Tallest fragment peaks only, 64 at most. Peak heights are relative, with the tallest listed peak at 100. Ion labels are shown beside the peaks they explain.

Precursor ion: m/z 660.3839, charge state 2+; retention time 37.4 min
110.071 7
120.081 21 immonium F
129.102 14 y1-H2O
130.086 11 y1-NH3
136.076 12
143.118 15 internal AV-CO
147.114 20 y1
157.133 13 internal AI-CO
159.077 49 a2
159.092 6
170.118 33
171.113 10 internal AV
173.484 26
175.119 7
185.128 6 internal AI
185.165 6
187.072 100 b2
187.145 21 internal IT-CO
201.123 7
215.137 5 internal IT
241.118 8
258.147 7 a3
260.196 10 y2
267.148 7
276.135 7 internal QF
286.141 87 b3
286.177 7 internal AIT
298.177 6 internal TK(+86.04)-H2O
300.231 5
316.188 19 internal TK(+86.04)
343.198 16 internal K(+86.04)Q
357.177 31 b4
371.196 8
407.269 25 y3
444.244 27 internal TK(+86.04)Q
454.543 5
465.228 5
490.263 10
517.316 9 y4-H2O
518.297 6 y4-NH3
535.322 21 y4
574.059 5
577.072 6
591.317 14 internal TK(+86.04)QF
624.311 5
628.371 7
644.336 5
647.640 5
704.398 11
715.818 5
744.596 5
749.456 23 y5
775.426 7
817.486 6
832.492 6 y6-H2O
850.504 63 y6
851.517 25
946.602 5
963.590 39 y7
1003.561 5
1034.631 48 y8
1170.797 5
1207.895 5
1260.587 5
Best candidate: DAVAITK(+86.04)QFLK (prob. 0.90)
Precursor mass error: +2.7 ppm | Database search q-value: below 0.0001 | Protein: Vacuolar protein sorting-associated protein 45 (Vps45, P97390) | Taxon: Mus musculus | Observed mass: 1318.753 Da

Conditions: The sample under study is from Mus musculus. Proteolysis was carried out with trypsin. Spectra were recorded on Q Exactive Plus using HCD fragmentation.